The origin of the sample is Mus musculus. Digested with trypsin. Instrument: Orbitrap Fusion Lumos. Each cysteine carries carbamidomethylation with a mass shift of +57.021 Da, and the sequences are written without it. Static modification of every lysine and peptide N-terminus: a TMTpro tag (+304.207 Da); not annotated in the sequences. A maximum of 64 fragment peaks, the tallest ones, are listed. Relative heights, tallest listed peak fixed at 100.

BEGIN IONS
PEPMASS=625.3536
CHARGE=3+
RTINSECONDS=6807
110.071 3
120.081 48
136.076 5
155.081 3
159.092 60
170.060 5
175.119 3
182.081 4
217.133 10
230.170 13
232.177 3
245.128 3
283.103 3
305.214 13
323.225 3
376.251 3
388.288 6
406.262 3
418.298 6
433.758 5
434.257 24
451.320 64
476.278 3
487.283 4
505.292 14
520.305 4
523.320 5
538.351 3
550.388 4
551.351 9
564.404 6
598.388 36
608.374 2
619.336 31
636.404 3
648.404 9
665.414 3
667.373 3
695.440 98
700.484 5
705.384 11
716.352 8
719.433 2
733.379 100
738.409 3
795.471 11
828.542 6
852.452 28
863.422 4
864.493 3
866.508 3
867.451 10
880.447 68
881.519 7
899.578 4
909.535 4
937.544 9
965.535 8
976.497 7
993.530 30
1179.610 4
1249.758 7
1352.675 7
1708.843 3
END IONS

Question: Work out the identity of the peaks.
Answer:
733.379: b4
695.440: y3
880.447: b5
451.320: y1
159.092: immonium W
120.081: immonium F
598.388: y2
619.336: b3
993.530: b6
852.452: a5
434.257: b1
505.292: b2
305.214: whole tag
705.384: a4
217.133: int. PF-CO
716.352: b4-NH3
965.535: a6
881.519: y4
976.497: b6-NH3
1179.610: b7
487.283: b2-H2O
863.422: b5-NH3
864.493: y4-NH3
245.128: int. PF
406.262: a1

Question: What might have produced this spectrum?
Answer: EANNFLWPFK, probability 0.99